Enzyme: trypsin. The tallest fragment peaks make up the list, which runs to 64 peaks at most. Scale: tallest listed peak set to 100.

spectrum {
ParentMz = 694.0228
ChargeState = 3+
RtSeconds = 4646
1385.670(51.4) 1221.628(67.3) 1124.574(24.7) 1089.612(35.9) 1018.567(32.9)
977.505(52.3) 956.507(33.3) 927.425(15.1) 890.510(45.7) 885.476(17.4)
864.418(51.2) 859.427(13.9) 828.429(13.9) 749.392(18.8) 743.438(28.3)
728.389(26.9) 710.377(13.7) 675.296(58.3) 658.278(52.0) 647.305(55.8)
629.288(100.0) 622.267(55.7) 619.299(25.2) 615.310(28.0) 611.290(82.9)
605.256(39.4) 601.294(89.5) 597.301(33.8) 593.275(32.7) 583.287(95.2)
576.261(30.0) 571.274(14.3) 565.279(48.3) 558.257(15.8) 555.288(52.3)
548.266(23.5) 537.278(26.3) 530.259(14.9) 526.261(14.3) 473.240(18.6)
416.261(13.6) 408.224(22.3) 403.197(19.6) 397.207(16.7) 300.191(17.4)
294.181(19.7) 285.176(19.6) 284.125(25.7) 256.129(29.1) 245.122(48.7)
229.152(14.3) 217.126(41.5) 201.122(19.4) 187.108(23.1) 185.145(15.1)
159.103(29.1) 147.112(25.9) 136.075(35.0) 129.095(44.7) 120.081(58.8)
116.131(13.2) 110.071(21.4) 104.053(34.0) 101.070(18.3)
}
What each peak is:
mz,ion
147.112,y1 +K
294.181,y2 +F
408.224,y3 +N
749.392,y6 +NQV
864.418,y7 +D
977.505,y8 +L
1124.574,y9 +F
1221.628,y10 +P
615.310,b8
728.389,b9 +I
859.427,b10 +M
597.301,b8-H2O
710.377,b9-H2O
101.070,a2
473.240,int(PFLD)
104.053,imm. M
120.081,imm. F
Ranking: {"AGGSAASLIMPFLDNQVNFK": "confident, 99%"}
Chemical formula: C93H146N24O28S | Calculated monoisotopic mass: 2079.0459 Da | Mass error: +0.3 ppm | Explained intensity: 24% | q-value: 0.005 | Residues whose order the peaks leave open: A1-L8, N15-V17